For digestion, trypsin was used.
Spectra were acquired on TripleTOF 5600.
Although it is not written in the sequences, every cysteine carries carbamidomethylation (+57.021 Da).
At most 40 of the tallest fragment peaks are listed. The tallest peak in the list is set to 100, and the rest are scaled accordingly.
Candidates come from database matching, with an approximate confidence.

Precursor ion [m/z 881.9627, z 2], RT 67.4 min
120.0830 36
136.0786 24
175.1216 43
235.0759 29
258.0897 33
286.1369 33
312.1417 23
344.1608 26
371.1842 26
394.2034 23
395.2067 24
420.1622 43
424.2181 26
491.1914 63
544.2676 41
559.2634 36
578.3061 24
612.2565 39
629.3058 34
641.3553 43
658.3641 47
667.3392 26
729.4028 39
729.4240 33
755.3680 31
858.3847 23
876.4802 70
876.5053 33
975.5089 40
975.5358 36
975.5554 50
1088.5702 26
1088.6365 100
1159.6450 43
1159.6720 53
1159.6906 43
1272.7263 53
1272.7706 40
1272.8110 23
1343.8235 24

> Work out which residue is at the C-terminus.
R (arginine).

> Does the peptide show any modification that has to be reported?
Yes. Reportable: oxidation on M1.

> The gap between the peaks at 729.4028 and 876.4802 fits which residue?
The separation is 147.0774, consistent with phenylalanine (F) at residue mass 147.0684.

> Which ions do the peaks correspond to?
y1+ +R: 175.1216
y5+: 658.3641
y6+ +A: 729.4028
y7+ +F: 876.4802
y8+ +V: 975.5358
y9+ +I: 1088.6365
y10+ +A: 1159.6720
y11+ +L: 1272.7706
y13++ +NA: 729.4240
b2+ +M(ox)S: 235.0759
b4+ +AN: 420.1622
b5+ +A: 491.1914
y5-NH3+: 641.3553
b11-NH3+: 1088.5702
PC internal: 258.0897
SANA internal: 344.1608
imm F: 120.0830

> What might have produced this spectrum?
M(ox)SANALAIVFAPCILR
Posterior probability: 99%

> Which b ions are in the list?
b2, b4 and b5.